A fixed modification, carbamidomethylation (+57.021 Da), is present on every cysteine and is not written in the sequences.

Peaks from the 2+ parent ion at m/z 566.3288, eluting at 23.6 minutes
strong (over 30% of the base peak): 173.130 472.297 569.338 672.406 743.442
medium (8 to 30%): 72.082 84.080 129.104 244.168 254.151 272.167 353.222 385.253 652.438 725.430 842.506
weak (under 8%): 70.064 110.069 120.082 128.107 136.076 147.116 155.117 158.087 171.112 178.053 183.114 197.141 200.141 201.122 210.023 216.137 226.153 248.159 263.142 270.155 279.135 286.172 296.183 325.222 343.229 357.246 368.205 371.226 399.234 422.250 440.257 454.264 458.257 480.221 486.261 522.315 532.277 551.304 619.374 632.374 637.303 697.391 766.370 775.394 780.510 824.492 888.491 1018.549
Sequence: no peptide assigned
Measured neutral mass: 1130.643 Da

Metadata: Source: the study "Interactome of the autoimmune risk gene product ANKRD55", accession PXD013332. organism=Homo sapiens. Conditions of this sample: strain: HEK293; material: cells; genotype: overexpression of FLAG-ANKRD55 isoform 001; extract: total protein extract, FLAG immunoprecipitate; method: nanoLC-MS/MS, LTQ Orbitrap XL, DDA CID. The digesting enzyme was trypsin. Peptides were fragmented with CID.